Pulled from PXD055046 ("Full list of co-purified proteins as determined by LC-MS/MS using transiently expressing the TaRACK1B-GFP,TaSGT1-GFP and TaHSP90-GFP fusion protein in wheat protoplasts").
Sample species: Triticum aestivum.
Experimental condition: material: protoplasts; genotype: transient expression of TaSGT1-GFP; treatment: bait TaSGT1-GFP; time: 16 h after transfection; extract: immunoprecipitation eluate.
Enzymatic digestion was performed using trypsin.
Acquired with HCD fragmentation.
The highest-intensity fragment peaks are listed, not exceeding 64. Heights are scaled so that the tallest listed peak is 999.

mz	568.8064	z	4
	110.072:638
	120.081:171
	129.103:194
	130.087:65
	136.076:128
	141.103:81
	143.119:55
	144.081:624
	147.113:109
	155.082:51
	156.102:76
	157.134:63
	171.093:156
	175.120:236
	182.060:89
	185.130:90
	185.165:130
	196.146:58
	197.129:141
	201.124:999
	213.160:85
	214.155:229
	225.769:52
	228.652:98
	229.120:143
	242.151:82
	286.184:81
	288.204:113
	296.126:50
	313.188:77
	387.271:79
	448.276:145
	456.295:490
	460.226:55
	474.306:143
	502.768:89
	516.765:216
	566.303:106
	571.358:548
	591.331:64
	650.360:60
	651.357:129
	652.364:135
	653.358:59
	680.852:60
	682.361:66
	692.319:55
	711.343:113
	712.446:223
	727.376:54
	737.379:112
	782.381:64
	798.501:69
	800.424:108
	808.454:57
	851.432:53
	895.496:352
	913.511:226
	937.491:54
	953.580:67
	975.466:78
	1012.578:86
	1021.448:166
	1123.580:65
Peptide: DIIDRNPDLAHVLNDPSVLR (very high, 99%)
PTMs: none; Calculated mass: 2271.1971 Da; Mass error: -0.3 ppm; Bonds covered: 11 of 19; Precursor neutral mass: 2271.196 Da; Order not shown by the fragments: D1-I2, I3-N6, P7-A10, N14-D15
Peak identities:
  175.120 y(1)
  288.204 y(2)
  387.271 y(3)
  474.306 y(4)
  571.358 y(5)
  286.184 y(5)^2
  800.424 y(7)
  913.511 y(8)
  1012.578 y(9)
  229.120 b(2)
  727.376 b(6)
  1123.580 b(10)
  851.432 b(15)^2
  456.295 y(4)-18
  228.652 y(4)-18^2
  895.496 y(8)-18
  201.124 a(2)
  157.134 internal LA-28
  185.130 internal LA
  185.165 internal VL-28
  213.160 internal VL
  110.072 immonium H